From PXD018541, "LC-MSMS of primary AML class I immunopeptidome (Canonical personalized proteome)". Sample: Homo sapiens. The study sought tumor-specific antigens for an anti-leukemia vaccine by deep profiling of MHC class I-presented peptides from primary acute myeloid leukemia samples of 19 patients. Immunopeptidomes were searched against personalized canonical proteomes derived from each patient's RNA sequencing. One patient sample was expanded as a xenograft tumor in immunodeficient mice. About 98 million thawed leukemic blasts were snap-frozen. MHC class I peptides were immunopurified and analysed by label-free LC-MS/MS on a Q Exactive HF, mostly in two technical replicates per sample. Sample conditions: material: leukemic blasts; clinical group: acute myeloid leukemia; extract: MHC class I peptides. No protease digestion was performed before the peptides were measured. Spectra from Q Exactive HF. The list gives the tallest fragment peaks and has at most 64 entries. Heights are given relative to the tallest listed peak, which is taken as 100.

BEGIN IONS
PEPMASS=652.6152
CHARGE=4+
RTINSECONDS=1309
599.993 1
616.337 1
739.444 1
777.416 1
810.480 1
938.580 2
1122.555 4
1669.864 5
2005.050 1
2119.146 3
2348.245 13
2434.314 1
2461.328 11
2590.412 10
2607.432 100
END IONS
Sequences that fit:
1. RRDQKWHDKQYKKAHLGTALK, probability 90%
Chemical formula: C116H187N39O30 | Calculated monoisotopic mass: 2606.4306 Da | Intensity explained: 91% | Bond coverage: 7 of 20 | Species: Homo sapiens | Neutral mass: 2606.432 Da | Order not fixed by the main ion series: R1-D8, K9-K12, H15-L16, G17-A19
Peaks accounted for:
739.44  y7
810.48  y8
938.58  y9
1122.56  b8
1669.86  b12
599.99  b13³⁺
2119.15  b16
2348.25  b19
2461.33  b20
2434.31  y20-NH3
2607.43  precursor